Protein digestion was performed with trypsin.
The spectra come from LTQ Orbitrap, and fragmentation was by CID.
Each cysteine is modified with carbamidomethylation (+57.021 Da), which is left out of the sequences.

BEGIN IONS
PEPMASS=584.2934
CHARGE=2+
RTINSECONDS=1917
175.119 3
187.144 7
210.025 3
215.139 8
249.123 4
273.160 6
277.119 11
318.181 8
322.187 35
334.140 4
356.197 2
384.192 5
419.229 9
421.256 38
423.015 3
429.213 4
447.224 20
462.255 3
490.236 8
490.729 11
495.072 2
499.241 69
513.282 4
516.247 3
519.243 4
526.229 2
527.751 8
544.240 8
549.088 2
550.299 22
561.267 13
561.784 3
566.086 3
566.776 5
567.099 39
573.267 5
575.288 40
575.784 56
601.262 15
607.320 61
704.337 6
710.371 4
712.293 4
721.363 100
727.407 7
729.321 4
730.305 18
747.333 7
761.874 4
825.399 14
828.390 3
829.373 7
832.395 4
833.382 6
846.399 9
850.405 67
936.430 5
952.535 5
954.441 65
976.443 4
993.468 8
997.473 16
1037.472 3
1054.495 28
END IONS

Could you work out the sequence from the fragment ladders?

The precursor at m/z 584.2934, charge 2+, has a neutral mass of 1166.572 Da.

Take water plus a proton (19.018) as the start and read the y series from the C-terminus:
y1 175.119: +156.101 = R
y2 322.187: +147.068 = F
y3 421.256: +99.069 = V
y4 550.299: +129.043 = E
y5 607.320: +57.021 = G
y6 721.363: +114.043 = N
y7 850.405: +129.042 = E
y8 997.473: +147.068 = F
y9 1054.495: +57.022 = G
Last y ion to whole peptide (MH+): 113.08 = L/I

b ladder, read from the N-terminal end, beginning with a proton (1.007):
b 318.181: +317.174 = a gap that this step does not resolve
b 447.224: +129.043 = E
b 561.267: +114.043 = N
b 747.333: +186.066 = a gap consistent with W, or A + D, or E + G
b 846.399: +99.066 = V
b 993.468: +147.069 = F
Beyond the last b ion, up to the whole peptide (MH+, less water): 156.10 = R

matched_peptide = LGFENGEVFR; calculated_mass = 1166.572 Da. The mass differences alone cannot distinguish L from I.

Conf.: 0.99
Labelled peaks: y1 at 175.119 | internal FE-CO at 249.123 | internal FE at 277.119 | b3 at 318.181 | y2 at 322.187 | internal GFE at 334.140 | a4 at 419.229 | y3 at 421.256 | b4-H2O at 429.213 | b4 at 447.224 | y8-H2O^2 at 490.236 | y8-NH3^2 at 490.729 | y8^2 at 499.241 | y9-NH3^2 at 519.243 | y9^2 at 527.751 | b5-NH3 at 544.240 | y4 at 550.299 | b5 at 561.267 | parent-H2O^2 at 575.288 | parent-NH3^2 at 575.784 | b6-NH3 at 601.262 | y5 at 607.320 | y6-NH3 at 704.337 | y6 at 721.363 | b7-H2O at 729.321 | b7-NH3 at 730.305 | b7 at 747.333 | b8-H2O at 828.390 | b8-NH3 at 829.373 | y7-H2O at 832.395 | y7-NH3 at 833.382 | b8 at 846.399 | y7 at 850.405 | b9-NH3 at 976.443 | b9 at 993.468 | y8 at 997.473 | y9-NH3 at 1037.472 | y9 at 1054.495